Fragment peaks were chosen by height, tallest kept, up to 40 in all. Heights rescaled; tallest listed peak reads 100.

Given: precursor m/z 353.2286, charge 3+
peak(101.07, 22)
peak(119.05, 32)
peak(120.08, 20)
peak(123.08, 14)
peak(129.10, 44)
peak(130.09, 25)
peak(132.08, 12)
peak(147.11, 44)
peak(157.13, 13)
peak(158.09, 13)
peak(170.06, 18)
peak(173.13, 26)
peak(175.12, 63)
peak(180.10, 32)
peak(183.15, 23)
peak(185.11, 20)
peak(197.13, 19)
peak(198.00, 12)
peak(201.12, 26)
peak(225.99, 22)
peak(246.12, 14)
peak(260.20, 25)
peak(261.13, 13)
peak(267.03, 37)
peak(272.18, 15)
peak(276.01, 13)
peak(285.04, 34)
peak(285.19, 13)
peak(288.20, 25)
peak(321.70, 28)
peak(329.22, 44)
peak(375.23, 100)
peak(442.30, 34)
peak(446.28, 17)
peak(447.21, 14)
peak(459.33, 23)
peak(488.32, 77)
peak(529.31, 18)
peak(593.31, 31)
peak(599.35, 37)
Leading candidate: KTVLQLSLR
Confidence: 0.99
Molecular formula: C47H88N14O13 | Calculated monoisotopic mass: 1056.6655 Da | Explained intensity: 37% | Cleavages seen: 6 of 8 | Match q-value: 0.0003 | Source protein: Serine/threonine-protein kinase VRK1 (Vrk1, Q80X41) | Residues: 152-160 | Order taken from the database: K1-V3
Peak labels:
175.12 → y1
288.20 → y2
375.23 → y3
488.32 → y4
329.22 → b3
442.30 → b4
158.09 → y1-NH3
599.35 → y5-NH3
101.07 → immonium Q

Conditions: The sample under study is from Mus musculus. The peptides come from proteins digested with trypsin. Acquisition details: instrument Q Exactive, fragmentation HCD.